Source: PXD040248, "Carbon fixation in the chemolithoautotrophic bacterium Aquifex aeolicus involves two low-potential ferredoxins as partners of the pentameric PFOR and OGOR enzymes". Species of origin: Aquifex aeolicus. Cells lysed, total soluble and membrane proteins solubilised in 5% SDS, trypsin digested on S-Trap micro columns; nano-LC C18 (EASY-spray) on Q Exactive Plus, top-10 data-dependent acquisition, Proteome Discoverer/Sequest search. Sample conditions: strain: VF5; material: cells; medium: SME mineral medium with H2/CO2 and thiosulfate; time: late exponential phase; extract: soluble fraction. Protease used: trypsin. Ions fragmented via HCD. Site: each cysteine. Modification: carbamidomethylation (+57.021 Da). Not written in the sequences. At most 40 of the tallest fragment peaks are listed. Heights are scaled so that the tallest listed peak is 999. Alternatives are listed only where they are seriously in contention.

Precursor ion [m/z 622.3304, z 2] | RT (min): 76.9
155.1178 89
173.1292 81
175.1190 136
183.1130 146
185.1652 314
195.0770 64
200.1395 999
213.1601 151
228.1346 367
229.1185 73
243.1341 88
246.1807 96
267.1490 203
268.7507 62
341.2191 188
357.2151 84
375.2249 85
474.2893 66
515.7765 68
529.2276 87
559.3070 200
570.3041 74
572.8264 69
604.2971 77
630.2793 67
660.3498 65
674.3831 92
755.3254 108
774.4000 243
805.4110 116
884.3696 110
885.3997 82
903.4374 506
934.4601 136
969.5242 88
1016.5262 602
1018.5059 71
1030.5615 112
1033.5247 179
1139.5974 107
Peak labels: 200.14 [a2], 228.13 [b2], 229.12 [int EV], 243.13 [int LE], 246.18 [y2], 341.22 [b3], 357.22 [y3-H2O], 375.22 [y3], 474.29 [y4], 660.35 [y6], 774.40 [y7], 903.44 [y8], 1016.53 [y9]
Best hit: NLLENGEVEVK (confident, 99%)
Modifications: none | Calculated mass: 1242.6456 Da | Precursor mass error: +0.5 ppm | Explained intensity: 53% | Cleavages seen: 7 of 10 | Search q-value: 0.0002 | Protein match: Uncharacterized protein (aq_1562, O67510)